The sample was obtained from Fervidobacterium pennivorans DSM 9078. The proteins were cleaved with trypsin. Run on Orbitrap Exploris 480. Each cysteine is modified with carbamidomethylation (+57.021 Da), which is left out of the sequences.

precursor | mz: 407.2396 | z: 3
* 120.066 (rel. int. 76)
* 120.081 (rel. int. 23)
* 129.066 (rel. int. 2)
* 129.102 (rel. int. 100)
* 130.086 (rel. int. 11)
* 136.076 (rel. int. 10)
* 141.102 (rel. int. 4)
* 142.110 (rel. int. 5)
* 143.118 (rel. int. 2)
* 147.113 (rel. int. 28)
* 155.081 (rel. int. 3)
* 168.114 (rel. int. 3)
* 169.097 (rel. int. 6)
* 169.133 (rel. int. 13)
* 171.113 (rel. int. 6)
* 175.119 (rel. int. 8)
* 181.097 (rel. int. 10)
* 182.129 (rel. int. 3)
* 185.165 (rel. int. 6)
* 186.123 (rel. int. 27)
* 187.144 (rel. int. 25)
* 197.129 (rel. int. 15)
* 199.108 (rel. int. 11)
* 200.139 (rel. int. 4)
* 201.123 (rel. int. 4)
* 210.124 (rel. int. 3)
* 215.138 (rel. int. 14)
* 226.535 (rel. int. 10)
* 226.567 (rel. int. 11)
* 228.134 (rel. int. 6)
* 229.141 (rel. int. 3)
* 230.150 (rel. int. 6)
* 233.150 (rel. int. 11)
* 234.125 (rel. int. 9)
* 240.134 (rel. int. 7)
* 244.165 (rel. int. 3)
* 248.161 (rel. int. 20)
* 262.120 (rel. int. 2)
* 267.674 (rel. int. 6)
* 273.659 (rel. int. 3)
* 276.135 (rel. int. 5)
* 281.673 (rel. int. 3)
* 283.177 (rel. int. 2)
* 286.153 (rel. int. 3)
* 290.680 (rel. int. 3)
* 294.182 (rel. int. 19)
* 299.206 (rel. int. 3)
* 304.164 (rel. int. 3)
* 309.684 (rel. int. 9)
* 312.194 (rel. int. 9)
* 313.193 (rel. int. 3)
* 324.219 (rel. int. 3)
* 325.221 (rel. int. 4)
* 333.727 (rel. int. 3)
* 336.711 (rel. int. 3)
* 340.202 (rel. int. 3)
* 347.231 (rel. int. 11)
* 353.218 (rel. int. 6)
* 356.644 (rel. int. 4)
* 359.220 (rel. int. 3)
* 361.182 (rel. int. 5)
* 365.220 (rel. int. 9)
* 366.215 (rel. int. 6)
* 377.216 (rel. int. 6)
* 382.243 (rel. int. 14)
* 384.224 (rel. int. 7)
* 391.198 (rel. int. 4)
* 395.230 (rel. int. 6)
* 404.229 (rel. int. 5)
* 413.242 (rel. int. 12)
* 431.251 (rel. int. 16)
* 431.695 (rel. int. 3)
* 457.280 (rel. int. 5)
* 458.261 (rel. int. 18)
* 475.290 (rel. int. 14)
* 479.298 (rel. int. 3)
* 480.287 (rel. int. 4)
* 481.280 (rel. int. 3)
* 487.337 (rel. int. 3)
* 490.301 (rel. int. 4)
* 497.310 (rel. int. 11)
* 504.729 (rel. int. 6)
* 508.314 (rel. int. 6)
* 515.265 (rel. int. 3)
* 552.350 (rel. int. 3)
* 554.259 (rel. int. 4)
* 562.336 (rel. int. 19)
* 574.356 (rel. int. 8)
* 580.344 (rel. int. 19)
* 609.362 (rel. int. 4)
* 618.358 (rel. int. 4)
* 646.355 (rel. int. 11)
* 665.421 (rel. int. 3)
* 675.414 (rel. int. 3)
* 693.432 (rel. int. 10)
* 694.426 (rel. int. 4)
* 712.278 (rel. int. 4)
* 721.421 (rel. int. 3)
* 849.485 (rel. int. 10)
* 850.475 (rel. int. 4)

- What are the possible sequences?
  IEKGAFVQVTK
Match probability: 0.99

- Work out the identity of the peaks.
  129.102  y1-H2O
147.113  y1
120.081  Imm-F
248.161  y2
458.261  y4-NH3
475.290  y4
215.138  a2
646.355  b6
130.086  y1-NH3
347.231  y3
849.485  y8
574.356  y5
353.218  b3-H2O
230.150  y2-H2O
404.229  internal-KGAF
457.280  y4-H2O
276.135  internal-GAF
618.358  a6
480.287  y9-H2O 2+
721.421  y6
229.141  y4-H2O 2+
481.280  b5-H2O

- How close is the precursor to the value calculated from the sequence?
  -0.2 ppm, based on a calculated m/z of 407.2397.

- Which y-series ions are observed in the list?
  y1, y2, y3, y4, y5, y6 and y8.

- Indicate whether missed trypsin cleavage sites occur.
  Total missed: 1 (after K3).

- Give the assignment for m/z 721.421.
  The peak at m/z 721.421 is assigned to y6, which represents the last 6 residues (FVQVTK), charge 1+.